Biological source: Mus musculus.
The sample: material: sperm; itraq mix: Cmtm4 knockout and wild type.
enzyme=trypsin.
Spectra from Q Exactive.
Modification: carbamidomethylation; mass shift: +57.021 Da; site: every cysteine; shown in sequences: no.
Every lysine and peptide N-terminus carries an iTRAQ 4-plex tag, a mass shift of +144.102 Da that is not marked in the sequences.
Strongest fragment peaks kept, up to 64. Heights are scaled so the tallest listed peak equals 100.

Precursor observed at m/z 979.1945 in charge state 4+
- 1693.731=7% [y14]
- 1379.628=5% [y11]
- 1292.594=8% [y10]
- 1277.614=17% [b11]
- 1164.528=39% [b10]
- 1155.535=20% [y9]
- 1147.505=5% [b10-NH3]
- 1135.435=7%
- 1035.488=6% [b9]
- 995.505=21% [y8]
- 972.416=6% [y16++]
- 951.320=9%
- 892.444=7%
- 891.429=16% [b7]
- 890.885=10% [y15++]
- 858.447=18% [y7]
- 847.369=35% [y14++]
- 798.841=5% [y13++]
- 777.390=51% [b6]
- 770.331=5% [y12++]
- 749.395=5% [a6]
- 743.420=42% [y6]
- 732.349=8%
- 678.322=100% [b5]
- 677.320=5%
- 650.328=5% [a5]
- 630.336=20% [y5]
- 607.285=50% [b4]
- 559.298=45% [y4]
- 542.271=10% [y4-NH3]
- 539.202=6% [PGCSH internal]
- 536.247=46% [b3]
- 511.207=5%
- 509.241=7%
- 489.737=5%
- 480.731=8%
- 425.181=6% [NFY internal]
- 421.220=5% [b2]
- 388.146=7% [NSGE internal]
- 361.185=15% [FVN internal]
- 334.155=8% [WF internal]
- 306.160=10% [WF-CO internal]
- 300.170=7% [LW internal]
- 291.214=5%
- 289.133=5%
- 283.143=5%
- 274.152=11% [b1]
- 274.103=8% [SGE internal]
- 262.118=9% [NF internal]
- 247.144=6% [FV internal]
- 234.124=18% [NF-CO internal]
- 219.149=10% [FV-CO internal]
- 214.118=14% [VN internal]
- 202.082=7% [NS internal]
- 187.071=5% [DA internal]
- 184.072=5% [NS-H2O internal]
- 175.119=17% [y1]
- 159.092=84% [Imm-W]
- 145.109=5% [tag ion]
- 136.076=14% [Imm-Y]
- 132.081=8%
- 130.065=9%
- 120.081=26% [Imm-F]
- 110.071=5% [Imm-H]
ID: EFDAAVNSGELWFVNFYSPGCSHCHDLAPTWR
Certainty: very strong
Molecular formula: C174[13C]3H245N46[15N]O51S2
Calculated mass: 3912.7535 Da
Precursor error: -1.2 ppm
Explained intensity: 91%
Bond coverage: 24 of 31
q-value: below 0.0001
Protein's organism: Mus musculus
Measured neutral mass: 3912.749 Da